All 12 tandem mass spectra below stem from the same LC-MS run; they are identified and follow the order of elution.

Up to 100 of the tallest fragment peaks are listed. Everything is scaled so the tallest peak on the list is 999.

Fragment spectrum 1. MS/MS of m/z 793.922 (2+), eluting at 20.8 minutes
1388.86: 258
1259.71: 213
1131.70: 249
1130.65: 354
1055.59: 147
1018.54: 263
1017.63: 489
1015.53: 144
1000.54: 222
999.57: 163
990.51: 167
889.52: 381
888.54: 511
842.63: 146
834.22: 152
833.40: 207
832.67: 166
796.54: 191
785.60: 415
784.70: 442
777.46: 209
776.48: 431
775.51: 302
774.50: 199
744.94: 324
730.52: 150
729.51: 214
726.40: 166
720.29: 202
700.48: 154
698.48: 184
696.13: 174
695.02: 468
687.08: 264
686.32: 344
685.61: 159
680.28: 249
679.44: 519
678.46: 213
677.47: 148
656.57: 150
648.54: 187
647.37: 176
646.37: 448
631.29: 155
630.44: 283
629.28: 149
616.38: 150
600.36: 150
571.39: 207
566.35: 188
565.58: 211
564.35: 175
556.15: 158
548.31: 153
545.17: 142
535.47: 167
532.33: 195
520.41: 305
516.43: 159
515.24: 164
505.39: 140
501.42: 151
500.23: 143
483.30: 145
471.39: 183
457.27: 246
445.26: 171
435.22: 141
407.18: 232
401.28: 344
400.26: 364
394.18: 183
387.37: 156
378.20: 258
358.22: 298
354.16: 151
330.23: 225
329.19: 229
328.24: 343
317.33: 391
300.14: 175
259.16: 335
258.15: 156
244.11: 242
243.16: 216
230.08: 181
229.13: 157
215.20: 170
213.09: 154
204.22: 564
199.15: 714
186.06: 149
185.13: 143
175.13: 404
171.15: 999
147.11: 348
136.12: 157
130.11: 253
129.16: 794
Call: VVEELENKNSQLGK
P(correct): 99%
Alternative assignments: none
Chemical formula: C67H115N19O25; Residues whose order the peaks leave open: none
Marked peaks:
171.15	a2+
129.16	y1-H2O+
199.15	b2+
204.22	y2+
888.54	y8+
1017.63	y9+
695.02	y12++
646.37	y6+
784.70	parent-H2O++
317.33	y3+
1130.65	y10+
147.11	y1+
328.24	b3+
630.44	y11++
1018.54	y9+ isotope
1388.86	y12+
1131.70	y10+ isotope
457.27	b4+
1000.54	y9-NH3+
1259.71	y11+
774.50	y7+
532.33	y5+
647.37	y6+ isotope
300.14	a3+ or y3-NH3+
445.26	y4+
999.57	y9-H2O+
1055.59	b9+

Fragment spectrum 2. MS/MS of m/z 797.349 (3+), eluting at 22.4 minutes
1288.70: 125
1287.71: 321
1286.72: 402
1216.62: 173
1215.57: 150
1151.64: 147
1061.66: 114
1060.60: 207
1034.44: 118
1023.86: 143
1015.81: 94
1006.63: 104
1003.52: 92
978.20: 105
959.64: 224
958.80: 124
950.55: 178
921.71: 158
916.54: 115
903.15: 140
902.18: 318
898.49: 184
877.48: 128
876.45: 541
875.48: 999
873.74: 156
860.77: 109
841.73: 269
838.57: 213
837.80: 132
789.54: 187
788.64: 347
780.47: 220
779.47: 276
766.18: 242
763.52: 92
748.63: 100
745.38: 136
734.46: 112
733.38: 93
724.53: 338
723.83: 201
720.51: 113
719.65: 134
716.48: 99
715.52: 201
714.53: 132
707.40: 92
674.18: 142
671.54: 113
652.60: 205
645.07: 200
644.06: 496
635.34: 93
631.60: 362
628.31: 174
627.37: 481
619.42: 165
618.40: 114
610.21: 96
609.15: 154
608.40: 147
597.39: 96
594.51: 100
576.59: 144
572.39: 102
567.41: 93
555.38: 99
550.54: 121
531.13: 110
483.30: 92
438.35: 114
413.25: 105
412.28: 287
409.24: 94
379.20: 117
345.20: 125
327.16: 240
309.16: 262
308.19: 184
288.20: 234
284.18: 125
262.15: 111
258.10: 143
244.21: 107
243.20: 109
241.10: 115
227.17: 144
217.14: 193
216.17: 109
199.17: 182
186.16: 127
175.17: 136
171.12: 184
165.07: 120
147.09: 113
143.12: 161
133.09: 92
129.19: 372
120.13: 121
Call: ESQENGAVEC[Carbamidomethyl]PEGKPC[Carbamidomethyl]LNSER
P(correct): 99%
Alternative assignments: none
Chemical formula: C94H152N30O39S2; Residues whose order the peaks leave open: E1-S2, E4-N5, A7-V8, P11-E12, P15-C16, L17-E20
Marked peaks:
875.48	y7+
876.45	y7+ isotope
644.06	y11++
627.37	b6-H2O+
1286.72	y11+
788.64	y13++
1287.71	y11+ isotope
902.18	y16++
327.16	b3-H2O+
1060.60	y9+
723.83	y12++
217.14	b2+
199.17	b2-H2O+
628.31	b6-H2O+ isotope
873.74	y15++
1023.86	y18++
175.17	y1+
345.20	b3+
618.40	y5+
1061.66	y9+ isotope
1003.52	y8+

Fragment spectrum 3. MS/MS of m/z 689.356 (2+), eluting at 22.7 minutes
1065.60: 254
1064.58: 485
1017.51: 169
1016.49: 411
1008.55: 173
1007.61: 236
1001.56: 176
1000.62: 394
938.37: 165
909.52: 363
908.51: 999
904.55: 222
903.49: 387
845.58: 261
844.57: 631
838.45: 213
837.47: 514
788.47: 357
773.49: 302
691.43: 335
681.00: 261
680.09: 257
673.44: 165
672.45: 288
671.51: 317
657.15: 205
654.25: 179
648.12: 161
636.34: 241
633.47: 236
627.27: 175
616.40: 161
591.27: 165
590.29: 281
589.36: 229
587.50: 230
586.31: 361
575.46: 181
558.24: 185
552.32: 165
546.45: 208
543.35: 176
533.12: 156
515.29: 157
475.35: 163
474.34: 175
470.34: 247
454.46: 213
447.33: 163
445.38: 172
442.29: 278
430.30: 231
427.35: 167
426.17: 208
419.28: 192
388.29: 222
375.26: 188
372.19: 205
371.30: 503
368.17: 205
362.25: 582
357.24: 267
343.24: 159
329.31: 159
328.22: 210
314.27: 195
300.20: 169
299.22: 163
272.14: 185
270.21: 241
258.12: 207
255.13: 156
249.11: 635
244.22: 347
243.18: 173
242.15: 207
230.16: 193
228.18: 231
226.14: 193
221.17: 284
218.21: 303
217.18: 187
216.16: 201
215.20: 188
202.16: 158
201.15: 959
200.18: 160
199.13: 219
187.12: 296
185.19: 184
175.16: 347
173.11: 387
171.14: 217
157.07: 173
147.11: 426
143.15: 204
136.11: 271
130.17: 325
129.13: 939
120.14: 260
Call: AEIGVAM[Oxidation]GSGTAVAK
P(correct): 99%
Alternative assignments: none
Chemical formula: C57H100N16O21S; Residues whose order the peaks leave open: A1-E2, M7-G8, G10-T11, A12-V13
Marked peaks:
908.51	y10+
201.15	b2+
129.13	y1-H2O+
837.47	y9+
371.30	b4+
1064.58	y12+
147.11	y1+
173.11	a2+
909.52	y10+ isotope
218.21	y2+
442.29	a5+
1065.60	y12+ isotope
470.34	b5+
633.47	y7+
1007.61	y11+
589.36	y13++
388.29	y4+
838.45	y9+ isotope
546.45	y6+
314.27	b3+
419.28	y9++
1008.55	y11+ isotope
300.20	y3-NH3+
299.22	y3-H2O+
616.40	y7-NH3+
343.24	a4+

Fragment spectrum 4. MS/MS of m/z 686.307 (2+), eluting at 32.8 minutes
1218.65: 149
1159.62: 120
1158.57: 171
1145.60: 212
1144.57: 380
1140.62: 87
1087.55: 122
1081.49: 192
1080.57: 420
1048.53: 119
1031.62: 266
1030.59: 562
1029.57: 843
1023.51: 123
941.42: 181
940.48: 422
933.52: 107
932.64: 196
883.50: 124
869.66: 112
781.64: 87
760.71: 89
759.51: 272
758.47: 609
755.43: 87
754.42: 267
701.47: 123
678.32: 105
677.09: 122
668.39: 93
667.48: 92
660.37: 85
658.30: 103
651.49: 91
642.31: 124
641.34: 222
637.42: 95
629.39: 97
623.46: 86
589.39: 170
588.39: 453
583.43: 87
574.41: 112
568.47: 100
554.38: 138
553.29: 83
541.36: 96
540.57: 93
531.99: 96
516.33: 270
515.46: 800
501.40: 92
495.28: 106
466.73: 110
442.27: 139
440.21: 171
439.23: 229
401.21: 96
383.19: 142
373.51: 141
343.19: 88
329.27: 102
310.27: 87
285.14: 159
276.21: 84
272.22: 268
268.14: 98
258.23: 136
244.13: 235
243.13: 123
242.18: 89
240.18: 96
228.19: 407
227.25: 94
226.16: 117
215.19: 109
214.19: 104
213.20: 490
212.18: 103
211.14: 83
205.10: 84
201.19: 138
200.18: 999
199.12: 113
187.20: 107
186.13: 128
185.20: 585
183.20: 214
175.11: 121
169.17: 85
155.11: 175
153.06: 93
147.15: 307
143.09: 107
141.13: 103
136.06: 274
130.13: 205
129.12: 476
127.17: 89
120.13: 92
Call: NLGM[Oxidation]GELSDYEK
P(correct): 99%
Alternative assignments: none
Chemical formula: C57H90N14O23S; Residues whose order the peaks leave open: none
Marked peaks:
200.18	a2+
129.12	y1-H2O+
940.48	y8+
228.19	b2+
1144.57	y10+
147.15	y1+
136.06	imm. Y
754.42	y6+
439.23	y3+
641.34	y5+
1145.60	y10+ isotope
941.42	y8+ isotope
285.14	b3+
442.27	y7++
554.38	y4+
258.23	y2-H2O+
642.31	y5+ isotope
883.50	y7+
1087.55	y9+
268.14	b3-NH3+
629.39	y11++
755.43	y6+ isotope
276.21	y2+
211.14	b2-NH3+

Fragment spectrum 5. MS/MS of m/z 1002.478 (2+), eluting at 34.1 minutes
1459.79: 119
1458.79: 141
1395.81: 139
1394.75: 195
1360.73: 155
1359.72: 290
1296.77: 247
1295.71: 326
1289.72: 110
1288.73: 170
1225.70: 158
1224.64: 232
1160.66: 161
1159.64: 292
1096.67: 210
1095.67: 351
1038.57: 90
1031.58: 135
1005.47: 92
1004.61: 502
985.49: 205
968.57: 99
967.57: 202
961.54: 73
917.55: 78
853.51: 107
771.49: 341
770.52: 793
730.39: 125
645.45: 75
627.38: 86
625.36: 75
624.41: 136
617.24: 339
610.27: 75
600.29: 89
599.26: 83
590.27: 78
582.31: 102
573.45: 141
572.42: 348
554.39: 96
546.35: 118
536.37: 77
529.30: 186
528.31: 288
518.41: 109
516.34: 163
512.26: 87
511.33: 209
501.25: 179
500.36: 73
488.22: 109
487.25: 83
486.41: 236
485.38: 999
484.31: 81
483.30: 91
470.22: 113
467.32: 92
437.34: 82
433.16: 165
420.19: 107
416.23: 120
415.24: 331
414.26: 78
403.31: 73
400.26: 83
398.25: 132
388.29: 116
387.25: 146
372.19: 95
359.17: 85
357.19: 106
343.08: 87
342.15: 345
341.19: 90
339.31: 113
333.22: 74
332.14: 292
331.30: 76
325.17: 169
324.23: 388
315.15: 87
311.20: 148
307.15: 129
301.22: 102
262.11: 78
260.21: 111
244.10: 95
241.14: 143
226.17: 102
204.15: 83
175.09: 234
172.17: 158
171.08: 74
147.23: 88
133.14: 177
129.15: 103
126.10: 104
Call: NGC[Carbamidomethyl]TIVAEGANM[Oxidation]PTSPGAIK
P(correct): 99%
Alternative assignments: none
Chemical formula: C82H138N24O30S2; Residues whose order the peaks leave open: N1-G2, G9-A10, P13-T14
Marked peaks:
485.38	y5+
770.52	y8+
572.42	y6+
771.49	y8+ isotope
415.24	b4-H2O+
332.14	b3+
1159.64	y12+
1359.72	y14+
528.31	b5-H2O+
486.41	y5+ isotope
1288.73	y13+
433.16	b4+
516.34	y10++
1160.66	y12+ isotope
172.17	b2+
1360.73	y14+ isotope
1458.79	y15+
573.45	y6+ isotope
1031.58	y10+
1459.79	y15+ isotope
546.35	b5+
388.29	y4+
260.21	y2+
1289.72	y13+ isotope
129.15	y1-H2O+
554.39	y6-H2O+
467.32	y5-H2O+
147.23	y1+
315.15	b3-NH3+
627.38	b6-H2O+
917.55	y9+
331.30	y3+
645.45	b6+

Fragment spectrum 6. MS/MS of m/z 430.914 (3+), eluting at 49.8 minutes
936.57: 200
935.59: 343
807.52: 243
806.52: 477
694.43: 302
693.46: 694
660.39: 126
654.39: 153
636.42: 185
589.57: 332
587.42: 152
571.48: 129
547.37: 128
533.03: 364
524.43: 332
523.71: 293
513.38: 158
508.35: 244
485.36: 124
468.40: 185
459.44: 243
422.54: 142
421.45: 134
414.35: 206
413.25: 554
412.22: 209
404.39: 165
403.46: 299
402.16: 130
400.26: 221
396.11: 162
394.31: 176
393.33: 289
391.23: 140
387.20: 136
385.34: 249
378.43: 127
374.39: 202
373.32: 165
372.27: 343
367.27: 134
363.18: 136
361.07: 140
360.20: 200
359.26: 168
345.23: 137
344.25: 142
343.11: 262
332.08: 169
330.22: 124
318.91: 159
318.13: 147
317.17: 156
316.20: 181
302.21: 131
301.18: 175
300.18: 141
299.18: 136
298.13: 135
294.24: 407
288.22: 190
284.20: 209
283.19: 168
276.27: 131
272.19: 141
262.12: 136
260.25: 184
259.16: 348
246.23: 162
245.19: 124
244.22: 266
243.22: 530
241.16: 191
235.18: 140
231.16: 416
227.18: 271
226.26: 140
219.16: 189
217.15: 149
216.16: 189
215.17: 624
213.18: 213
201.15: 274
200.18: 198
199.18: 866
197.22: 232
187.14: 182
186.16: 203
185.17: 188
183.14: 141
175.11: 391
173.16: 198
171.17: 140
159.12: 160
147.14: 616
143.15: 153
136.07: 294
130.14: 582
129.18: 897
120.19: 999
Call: LLEELGKDVFK
P(correct): 99%
Alternative assignments: none
Chemical formula: C60H99N13O18; Residues whose order the peaks leave open: none
Marked peaks:
120.19	imm. F
129.18	y1-H2O+
199.18	a2+
693.46	y6+
147.14	y1+
806.52	y7+
294.24	y2+
533.03	y9++
935.59	y8+
589.57	y10++
694.43	y6+ isotope
393.33	y3+
227.18	b2+
508.35	y4+
807.52	y7+ isotope
936.57	y8+ isotope
636.42	y5+
468.40	y8++
318.91	y5++
276.27	y2-H2O+
485.36	b4+

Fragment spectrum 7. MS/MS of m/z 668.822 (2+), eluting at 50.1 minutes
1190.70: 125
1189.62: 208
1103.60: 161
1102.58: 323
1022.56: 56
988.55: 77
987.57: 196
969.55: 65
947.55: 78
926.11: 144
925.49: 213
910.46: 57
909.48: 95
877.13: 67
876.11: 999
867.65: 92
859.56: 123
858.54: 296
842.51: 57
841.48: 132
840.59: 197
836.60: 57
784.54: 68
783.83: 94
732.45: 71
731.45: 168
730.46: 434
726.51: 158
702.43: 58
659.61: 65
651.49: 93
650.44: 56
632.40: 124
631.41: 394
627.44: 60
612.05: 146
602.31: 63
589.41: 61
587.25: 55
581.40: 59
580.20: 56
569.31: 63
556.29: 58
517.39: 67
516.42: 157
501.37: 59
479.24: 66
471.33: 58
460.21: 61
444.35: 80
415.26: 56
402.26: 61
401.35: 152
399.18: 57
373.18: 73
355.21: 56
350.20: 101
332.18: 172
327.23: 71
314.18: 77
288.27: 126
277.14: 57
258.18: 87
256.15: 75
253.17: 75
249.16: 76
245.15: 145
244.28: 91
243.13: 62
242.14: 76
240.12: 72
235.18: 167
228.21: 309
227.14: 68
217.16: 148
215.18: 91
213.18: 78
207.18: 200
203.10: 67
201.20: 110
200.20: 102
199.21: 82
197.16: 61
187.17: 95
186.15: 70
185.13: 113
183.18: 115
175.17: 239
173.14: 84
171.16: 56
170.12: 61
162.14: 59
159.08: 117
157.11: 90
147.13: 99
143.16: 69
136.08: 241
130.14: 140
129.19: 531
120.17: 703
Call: FSDEQVDDILR
P(correct): 99%
Alternative assignments: none
Chemical formula: C57H89N15O22; Residues whose order the peaks leave open: none
Marked peaks:
730.46	y6+
631.41	y5+
1102.58	y9+
858.54	y7+
175.17	y1+
1189.62	y10+
207.18	a2+
987.57	y8+
332.18	b3-H2O+
731.45	y6+ isotope
235.18	b2+
1103.60	y9+ isotope
516.42	y4+
401.35	y3+
217.16	b2-H2O+
288.27	y2+
1190.70	y10+ isotope
632.40	y5+ isotope
859.56	y7+ isotope
350.20	b3+
157.11	y1-H2O+
988.55	y8+ isotope
517.39	y4+ isotope
479.24	b4+
969.55	y8-H2O+

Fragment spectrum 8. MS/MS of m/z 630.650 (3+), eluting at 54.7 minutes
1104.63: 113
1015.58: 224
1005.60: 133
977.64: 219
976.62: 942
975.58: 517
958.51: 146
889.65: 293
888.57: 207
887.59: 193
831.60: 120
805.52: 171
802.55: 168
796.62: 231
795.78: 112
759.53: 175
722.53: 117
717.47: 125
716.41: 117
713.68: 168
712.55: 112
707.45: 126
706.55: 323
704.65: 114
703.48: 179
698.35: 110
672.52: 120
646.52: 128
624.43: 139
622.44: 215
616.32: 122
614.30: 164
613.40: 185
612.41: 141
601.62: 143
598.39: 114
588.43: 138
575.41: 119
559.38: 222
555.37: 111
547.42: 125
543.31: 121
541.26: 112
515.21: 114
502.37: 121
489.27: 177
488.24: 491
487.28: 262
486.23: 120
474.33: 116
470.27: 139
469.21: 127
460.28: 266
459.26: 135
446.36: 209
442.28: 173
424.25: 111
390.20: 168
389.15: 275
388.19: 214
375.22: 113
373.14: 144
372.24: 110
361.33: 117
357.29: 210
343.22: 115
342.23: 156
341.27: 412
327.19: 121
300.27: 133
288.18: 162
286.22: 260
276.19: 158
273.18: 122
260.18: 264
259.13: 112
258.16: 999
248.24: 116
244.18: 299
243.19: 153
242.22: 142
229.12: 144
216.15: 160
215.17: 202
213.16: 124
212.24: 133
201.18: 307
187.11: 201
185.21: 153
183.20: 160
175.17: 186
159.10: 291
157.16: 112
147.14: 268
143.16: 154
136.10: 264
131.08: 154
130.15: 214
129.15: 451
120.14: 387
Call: DAIFQNWGAGLESEKPK
P(correct): 99%
Alternative assignments: none
Chemical formula: C85H128N22O27; Residues whose order the peaks leave open: D1-A2, G10-L11, S13-E14
Marked peaks:
129.15	y1-H2O+
120.14	imm. F
244.18	y2+
159.10	imm. W
147.14	y1+
1015.58	y10+
187.11	b2+
887.59	y8+
958.51	y9+
601.62	y11++
588.43	y5+
300.27	b3+
717.47	y6+
502.37	b9++
575.41	b5+
722.53	y13++
372.24	y3+

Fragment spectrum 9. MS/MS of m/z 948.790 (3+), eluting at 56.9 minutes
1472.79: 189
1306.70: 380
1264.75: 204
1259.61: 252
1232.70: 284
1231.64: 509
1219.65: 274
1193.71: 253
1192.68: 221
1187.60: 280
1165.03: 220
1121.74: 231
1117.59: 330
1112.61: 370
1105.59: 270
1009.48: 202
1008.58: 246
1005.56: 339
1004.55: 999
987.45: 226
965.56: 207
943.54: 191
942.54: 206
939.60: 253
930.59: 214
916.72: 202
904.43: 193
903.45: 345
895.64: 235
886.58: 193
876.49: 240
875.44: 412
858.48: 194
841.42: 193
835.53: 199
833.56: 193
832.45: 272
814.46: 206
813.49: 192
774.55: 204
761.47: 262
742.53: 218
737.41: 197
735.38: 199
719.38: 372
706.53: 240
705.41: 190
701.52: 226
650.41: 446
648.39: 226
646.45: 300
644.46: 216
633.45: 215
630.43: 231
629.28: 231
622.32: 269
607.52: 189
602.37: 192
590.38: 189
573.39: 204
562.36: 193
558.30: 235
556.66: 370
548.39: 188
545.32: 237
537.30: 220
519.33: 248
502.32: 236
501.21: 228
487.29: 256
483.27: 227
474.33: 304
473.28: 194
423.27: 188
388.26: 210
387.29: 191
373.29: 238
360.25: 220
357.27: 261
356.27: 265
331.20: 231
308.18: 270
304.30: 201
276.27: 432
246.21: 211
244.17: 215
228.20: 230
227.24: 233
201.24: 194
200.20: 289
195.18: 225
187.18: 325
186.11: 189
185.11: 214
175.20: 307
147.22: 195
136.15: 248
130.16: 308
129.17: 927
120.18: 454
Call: GHLDNISNNM[Oxidation]FIGAINIENDTANNVK
P(correct): 99%
Alternative assignments: none
Chemical formula: C119H190N36O43S; Residues whose order the peaks leave open: G1-H2, G13-I15
Marked peaks:
1004.55	y9+
129.17	y1-H2O+
1231.64	y11+
120.18	imm. F
650.41	b6+
875.44	y8+
719.38	b7-H2O+
556.66	b10++
1112.61	b10+
1005.56	y9+ isotope
1117.59	y10+
474.33	y4+
646.45	y6+
1232.70	y11+ isotope
308.18	b3+
761.47	y7+
1259.61	b11+
519.33	b5-H2O+
706.53	b13-H2O++
876.49	y8+ isotope
545.32	y5+
483.27	b9++
195.18	b2+
360.25	y3+
537.30	b5+
246.21	y2+
965.56	b9+
737.41	b7+
147.22	y1+
1472.79	y14+
423.27	b4+

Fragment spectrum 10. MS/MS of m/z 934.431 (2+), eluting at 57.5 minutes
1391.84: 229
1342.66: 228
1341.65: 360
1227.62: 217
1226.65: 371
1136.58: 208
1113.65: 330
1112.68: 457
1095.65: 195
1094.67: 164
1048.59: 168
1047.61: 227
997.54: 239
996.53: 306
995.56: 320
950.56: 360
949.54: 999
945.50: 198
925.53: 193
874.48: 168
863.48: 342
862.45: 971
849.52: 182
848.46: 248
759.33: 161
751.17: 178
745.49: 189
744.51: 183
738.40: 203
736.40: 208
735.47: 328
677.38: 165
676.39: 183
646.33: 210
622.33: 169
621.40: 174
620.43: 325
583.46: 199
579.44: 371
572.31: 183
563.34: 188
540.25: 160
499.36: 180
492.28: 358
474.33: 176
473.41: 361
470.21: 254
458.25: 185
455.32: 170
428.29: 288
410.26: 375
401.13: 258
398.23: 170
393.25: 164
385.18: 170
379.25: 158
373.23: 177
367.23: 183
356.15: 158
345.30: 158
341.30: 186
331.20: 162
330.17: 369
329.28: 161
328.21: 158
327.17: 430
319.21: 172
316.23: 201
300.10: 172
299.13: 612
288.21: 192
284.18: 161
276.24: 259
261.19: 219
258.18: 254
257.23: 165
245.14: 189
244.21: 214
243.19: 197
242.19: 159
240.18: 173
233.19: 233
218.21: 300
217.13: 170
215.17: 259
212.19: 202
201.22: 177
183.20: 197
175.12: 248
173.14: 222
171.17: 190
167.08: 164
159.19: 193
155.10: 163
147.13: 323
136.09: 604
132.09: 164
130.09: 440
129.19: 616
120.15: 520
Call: YYTVDNYSPADTVFGR
P(correct): 99%
Alternative assignments: none
Chemical formula: C85H118N20O28; Residues whose order the peaks leave open: P9-D11, T12-V13, F14-G15
Marked peaks:
949.54	y9+
862.45	y8+
299.13	a2+
120.15	imm. F
1112.68	y10+
327.17	b2+
410.26	b3-H2O+
579.44	y5+
1226.65	y11+
950.56	y9+ isotope
1341.65	y12+
863.48	y8+ isotope
1113.65	y10+ isotope
428.29	b3+
215.17	y2-NH3+
175.12	y1+
1342.66	y12+ isotope
1227.62	y11+ isotope
738.40	b6-H2O+
925.53	parent-H2O++
676.39	y6-H2O+
499.36	a4+
379.25	y3+

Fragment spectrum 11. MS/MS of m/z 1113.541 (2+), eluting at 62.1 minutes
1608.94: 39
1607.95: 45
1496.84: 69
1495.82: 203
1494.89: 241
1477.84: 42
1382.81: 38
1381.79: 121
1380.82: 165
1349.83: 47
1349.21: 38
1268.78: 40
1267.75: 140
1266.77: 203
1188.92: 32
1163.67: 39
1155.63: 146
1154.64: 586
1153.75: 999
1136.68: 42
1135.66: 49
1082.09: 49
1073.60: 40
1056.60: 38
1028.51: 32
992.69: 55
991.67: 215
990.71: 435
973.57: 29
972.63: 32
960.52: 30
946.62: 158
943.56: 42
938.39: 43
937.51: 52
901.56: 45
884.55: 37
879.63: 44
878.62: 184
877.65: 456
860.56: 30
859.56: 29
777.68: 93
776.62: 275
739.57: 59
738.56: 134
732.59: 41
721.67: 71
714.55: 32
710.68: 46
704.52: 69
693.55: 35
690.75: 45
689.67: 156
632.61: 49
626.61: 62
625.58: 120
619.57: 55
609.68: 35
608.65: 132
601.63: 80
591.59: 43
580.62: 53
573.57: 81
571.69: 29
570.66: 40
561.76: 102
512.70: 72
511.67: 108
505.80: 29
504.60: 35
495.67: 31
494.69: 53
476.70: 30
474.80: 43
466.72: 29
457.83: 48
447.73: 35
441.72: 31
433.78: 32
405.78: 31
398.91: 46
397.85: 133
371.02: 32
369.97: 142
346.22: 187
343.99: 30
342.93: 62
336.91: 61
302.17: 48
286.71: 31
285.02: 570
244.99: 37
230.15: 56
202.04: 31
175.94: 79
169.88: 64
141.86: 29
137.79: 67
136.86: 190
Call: DGYPADINNIYLTSGASEGIR
P(correct): 99%
Alternative assignments: none
Chemical formula: C96H148N26O35; Residues whose order the peaks leave open: D1-D6, A16-R21
Marked peaks:
1153.75	y11+
1154.64	y11+ isotope
877.65	y9+
990.71	y10+
776.62	y8+
1494.89	y14+
991.67	y10+ isotope
1495.82	y14+ isotope
1266.77	y12+
878.62	y9+ isotope
1380.82	y13+
689.67	y7+
1267.75	y12+ isotope
1381.79	y13+ isotope
777.68	y8+ isotope
704.52	a7+
619.57	b6+
632.61	y6+
1135.66	y11-H2O+
1349.83	b12+
1607.95	y15+
690.75	y7+ isotope
943.56	b9-NH3+
1477.84	y14-NH3+
732.59	b7+
1073.60	b10+
1608.94	y15+ isotope
1056.60	b10-NH3+
714.55	b7-H2O+
972.63	y10-H2O+
960.52	b9+
860.56	y9-NH3+
859.56	y9-H2O+

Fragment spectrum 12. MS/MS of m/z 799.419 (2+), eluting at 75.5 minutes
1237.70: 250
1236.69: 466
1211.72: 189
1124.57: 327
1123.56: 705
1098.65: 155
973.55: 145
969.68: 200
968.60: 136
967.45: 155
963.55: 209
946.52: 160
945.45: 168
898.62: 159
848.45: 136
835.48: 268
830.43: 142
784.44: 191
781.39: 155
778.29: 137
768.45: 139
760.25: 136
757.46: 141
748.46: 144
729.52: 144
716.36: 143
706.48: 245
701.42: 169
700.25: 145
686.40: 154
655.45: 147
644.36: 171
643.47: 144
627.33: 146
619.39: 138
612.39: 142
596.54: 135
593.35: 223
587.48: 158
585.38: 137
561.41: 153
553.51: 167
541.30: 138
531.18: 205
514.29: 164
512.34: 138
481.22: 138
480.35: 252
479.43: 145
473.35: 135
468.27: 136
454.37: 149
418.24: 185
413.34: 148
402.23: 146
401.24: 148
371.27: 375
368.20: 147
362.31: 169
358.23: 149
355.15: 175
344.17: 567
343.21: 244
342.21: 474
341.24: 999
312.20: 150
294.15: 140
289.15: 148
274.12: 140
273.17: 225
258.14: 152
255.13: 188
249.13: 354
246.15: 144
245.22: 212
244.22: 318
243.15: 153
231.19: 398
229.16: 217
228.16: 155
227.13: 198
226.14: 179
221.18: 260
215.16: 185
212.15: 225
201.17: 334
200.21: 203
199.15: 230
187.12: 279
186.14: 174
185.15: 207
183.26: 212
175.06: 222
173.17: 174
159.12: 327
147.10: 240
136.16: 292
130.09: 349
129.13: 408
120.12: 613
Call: FTILC[Carbamidomethyl]QELLDAFK
P(correct): 99%
Alternative assignments: none
Chemical formula: C74H116N16O21S; Residues whose order the peaks leave open: F1-T2, D10-A11
Marked peaks:
1123.56	y9+
344.17	b3-H2O+
1236.69	y10+
129.13	y1-H2O+
231.19	b2-H2O+
249.13	b2+
1124.57	y9+ isotope
835.48	y7+
221.18	a2+
480.35	y4+
1237.70	y10+ isotope
706.48	y6+
147.10	y1+
593.35	y5+
963.55	y8+
418.24	y7++
362.31	b3+
294.15	y2+

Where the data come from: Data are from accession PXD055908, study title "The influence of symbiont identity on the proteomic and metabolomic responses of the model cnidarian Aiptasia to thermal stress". Organism: Exaiptasia diaphana. Experimental condition: material: host tissue fraction (symbionts removed). Protease: trypsin. The measurements used Orbitrap Fusion Lumos as the mass spectrometer and HCD for fragmentation. Fragment masses are of low resolution, good to about 0.5 m/z.